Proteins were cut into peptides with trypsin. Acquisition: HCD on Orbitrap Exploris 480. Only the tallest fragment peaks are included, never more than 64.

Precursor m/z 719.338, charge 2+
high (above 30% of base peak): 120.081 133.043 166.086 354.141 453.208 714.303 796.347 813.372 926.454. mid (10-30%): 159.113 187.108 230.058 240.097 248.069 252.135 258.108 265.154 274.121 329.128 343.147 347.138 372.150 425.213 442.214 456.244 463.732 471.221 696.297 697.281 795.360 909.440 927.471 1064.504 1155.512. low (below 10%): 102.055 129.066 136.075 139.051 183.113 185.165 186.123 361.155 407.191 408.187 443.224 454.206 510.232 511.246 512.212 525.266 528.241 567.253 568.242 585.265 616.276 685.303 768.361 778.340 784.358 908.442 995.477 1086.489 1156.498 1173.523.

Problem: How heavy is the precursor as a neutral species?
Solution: That works out to 1436.661 Da: (m/z − 1.00728) × 2.

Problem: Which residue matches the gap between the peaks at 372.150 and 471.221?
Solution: Spacing 99.071 -> valine (V), residue mass 99.068.

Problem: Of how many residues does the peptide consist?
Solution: Residues: 13.

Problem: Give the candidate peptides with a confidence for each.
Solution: EQNVGGEVLC[Carbamidomethyl]SVF
ID confidence: good

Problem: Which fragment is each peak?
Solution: 102.055 is a1 | 120.081 is immonium F | 133.043 is immonium C(cam) | 159.113 is int SV-CO | 166.086 is y1 | 187.108 is int SV | 230.058 is int C[Carbamidomethyl]S-H2O | 240.097 is b2-H2O | 248.069 is int C[Carbamidomethyl]S | 258.108 is b2 | 265.154 is y2 | 274.121 is int LC[Carbamidomethyl] | 329.128 is int C[Carbamidomethyl]SV-H2O | 347.138 is int C[Carbamidomethyl]SV | 354.141 is b3-H2O | 361.155 is int LC[Carbamidomethyl]S | 372.150 is b3 | 443.224 is a4 | 453.208 is b4-H2O | 471.221 is b4 | 510.232 is b5-H2O | 512.212 is y4 | 528.241 is b5 | 567.253 is b6-H2O | 568.242 is b6-NH3 | 585.265 is b6 | 696.297 is b7-H2O | 697.281 is b7-NH3 | 714.303 is b7 | 795.360 is b8-H2O | 796.347 is b8-NH3 | 813.372 is b8 | 908.442 is b9-H2O | 909.440 is b9-NH3 | 926.454 is b9 | 1086.489 is b10 | 1155.512 is b11-H2O | 1156.498 is b11-NH3 | 1173.523 is b11

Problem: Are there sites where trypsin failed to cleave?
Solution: No missed sites.

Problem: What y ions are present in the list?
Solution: y1, y2 and y4.

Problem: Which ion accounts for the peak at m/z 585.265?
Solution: Ion: b6. m/z: 585.265. Corresponds to the first 6 residues (EQNVGG), charge 1+.

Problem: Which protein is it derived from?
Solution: Small ribosomal subunit protein uS8 (rpsH, Q1MIC7, Rhizobium johnstonii), residues 120 to 132; the same sequence is also encoded elsewhere (other genes: 1).